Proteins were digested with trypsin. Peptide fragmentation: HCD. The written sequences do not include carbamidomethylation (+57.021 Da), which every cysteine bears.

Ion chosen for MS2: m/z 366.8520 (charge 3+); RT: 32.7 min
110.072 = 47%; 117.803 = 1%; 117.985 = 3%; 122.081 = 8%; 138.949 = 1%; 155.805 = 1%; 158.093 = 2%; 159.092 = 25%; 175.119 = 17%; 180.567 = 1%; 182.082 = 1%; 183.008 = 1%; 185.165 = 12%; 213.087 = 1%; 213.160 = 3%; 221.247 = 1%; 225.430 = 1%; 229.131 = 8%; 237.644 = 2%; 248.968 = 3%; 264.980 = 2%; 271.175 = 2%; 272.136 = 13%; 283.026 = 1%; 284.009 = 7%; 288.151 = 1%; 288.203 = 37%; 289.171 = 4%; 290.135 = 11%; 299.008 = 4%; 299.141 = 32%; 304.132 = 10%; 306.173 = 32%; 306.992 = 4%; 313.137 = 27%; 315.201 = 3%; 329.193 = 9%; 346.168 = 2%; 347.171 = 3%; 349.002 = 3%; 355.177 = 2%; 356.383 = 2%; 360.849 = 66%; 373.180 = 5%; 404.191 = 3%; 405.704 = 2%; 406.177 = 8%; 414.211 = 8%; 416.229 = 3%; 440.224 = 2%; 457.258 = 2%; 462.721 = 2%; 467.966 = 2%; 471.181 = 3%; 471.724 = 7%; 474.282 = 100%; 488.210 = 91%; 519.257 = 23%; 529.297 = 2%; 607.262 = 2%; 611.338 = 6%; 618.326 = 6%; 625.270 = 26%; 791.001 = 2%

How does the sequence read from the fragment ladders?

Neutral precursor mass: 1097.534 Da, from m/z 366.8520 at charge 3+.

y fragments, read from the C-terminus, starting with one water and one proton (19.018):
y1 175.119: +156.101 = R
y2 288.203: +113.084 = L/I
y3 474.282: +186.079 = W
y4 611.338: +137.056 = H
Gap between the last y ion and the whole peptide (MH+): 487.20 = a gap, not read here

b fragments, read from the N-terminus, starting with one proton (1.007):
b2 272.136: +271.129 = a gap (could be D + R, in either order)
b3 373.180: +101.044 = T
b4 488.210: +115.030 = D
b5 625.270: +137.060 = H
Delta (MH+ - H2O - last b): 455.26 = a gap, not read here

Putting the steps together: <271.129>TDHWLR. This is not a full sequence. L is written for L/I.

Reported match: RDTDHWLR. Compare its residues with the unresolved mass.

The gap of 271.129 is RD, calculated 271.128.
Its calculated mass is 1097.537 Da, and the precursor gives 1097.534.

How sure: secure
Fragment matches: 110.072: imm(H) | 158.093: y1-NH3 | 159.092: imm(W) | 175.119: y1 | 229.131: y3-NH3^2+ | 237.644: y3^2+ | 271.175: y2-NH3 | 272.136: b2 | 288.203: y2 | 304.132: b5-H2O^2+ | 306.173: y4^2+ | 313.137: b5^2+ | 360.849: precursor-H2O^3+ | 373.180: b3 | 406.177: b6^2+ | 414.211: y6^2+ | 457.258: y3-NH3 | 462.721: b7^2+ | 471.181: b4-NH3 | 471.724: y7^2+ | 474.282: y3 | 488.210: b4 | 607.262: b5-H2O | 611.338: y4 | 625.270: b5